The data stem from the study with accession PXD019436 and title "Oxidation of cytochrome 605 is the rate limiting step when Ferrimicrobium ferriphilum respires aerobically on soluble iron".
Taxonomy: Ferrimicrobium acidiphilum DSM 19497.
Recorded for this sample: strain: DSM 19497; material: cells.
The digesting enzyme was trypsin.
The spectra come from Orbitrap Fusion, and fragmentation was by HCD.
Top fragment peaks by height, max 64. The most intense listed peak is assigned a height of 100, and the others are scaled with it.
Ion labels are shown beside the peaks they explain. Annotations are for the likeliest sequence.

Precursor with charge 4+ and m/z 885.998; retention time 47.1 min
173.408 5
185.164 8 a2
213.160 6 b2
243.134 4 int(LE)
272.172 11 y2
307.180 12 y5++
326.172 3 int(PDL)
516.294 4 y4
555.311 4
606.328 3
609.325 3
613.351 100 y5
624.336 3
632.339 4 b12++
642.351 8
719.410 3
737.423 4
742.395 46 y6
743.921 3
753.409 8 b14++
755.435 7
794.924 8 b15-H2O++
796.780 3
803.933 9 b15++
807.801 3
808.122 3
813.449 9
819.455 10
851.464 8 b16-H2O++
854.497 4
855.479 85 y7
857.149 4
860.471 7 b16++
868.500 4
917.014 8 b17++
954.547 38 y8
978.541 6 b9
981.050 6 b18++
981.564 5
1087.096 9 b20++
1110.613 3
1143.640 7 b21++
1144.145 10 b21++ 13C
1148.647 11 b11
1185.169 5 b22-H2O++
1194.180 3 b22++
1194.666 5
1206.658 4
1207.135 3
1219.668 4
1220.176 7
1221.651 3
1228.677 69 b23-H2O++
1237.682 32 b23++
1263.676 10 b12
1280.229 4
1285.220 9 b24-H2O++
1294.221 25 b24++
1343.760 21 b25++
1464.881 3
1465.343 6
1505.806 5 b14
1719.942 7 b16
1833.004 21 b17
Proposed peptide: VLISTQHQAGIDLETLLKPDLTSIVIEPMLPR
Conf.: confident, 99%
PTMs: none
Molecular formula: C159H270N40O48S
Monoisotopic mass: 3539.9637 Da
Share of listed intensity explained: 83%
Precursor neutral mass: 3539.963 Da